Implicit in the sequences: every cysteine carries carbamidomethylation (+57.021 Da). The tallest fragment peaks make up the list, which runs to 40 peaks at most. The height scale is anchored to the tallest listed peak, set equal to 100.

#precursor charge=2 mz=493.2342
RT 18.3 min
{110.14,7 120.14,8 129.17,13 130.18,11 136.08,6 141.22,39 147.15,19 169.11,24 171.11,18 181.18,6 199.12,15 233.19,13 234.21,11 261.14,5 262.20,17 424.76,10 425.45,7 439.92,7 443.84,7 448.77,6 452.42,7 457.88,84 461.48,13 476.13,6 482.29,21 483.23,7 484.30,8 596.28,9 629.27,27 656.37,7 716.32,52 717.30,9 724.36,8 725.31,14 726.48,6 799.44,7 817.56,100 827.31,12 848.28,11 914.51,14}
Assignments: 147.15 [y1 +K] | 262.20 [y2 +D] | 482.29 [y4 +GY] | 629.27 [y5 +F] | 716.32 [y6 +S] | 817.56 [y7 +T] | 914.51 [y8 +P] | 457.88 [y8++] | 169.11 [b2 +AP] | 724.36 [b7] | 129.17 [y1-H2O] | 799.44 [y7-H2O] | 448.77 [y8-H2O++] | 141.22 [a2] | 484.30 [p-H2O++] | 120.14 [immonium F] | 136.08 [immonium Y] | 483.23 [y4 13C] | 717.30 [y6 13C]
Peptide call: APTSFGYDK
Confidence: secure
Chemical formula: C45H64N10O15 | Precursor mass error: -1.4 ppm | Matched intensity: 70% | Taxon: Homo sapiens | Measured neutral mass: 984.454 Da

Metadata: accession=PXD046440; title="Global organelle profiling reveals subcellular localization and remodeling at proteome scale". Species in the dataset: Homo sapiens and Human coronavirus OC43. Sample details: strain: HEK293; material: cells. The digestion used trypsin. MS/MS on Orbitrap Fusion Lumos, fragmentation by HCD. Expect fragment mass errors of up to 0.5 m/z.